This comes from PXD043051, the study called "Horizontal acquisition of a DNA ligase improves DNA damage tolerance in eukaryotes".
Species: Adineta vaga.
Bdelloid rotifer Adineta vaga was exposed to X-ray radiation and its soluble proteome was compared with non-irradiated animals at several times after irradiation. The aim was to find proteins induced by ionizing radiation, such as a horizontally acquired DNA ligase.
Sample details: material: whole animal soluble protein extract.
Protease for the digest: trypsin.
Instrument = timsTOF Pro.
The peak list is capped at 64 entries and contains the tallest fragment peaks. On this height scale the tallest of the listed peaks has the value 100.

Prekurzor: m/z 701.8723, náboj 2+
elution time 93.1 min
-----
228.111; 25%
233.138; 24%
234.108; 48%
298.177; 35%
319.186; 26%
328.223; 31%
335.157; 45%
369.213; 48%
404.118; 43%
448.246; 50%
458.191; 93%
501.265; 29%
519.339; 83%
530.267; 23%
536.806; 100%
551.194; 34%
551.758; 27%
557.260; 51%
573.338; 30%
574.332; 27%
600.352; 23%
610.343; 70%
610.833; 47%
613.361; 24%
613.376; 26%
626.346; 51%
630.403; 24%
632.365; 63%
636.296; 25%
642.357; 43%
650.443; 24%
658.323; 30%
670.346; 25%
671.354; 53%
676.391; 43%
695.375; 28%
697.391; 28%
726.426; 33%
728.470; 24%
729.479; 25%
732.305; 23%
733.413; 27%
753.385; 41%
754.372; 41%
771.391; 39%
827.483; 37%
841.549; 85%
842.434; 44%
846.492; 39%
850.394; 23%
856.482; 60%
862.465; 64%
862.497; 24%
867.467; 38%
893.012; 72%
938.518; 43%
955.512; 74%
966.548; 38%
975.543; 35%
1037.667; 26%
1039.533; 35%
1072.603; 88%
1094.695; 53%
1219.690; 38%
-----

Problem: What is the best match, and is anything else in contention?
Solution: NVEDVLTLALTTN
Confidence in the match: 99%

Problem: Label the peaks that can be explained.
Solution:
234.108 y2+
328.223 internal LTL
335.157 y3+
448.246 y4+
458.191 b4+
501.265 y5-H2O+
557.260 b5+
632.365 y6+
670.346 b6+
733.413 y7+
753.385 b7-H2O+
754.372 b7-NH3+
771.391 b7+
846.492 y8+
955.512 b9+

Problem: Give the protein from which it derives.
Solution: Uncharacterized protein (JYZ213_LOCUS1794, A0A813NPY7, Adineta steineri), residues 735 to 747 (not unique: other genes encoding it, 6).

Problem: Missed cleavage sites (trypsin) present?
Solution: Missed cleavages: none.

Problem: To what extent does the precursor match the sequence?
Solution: Error -3.6 ppm vs. calculated m/z 701.8748.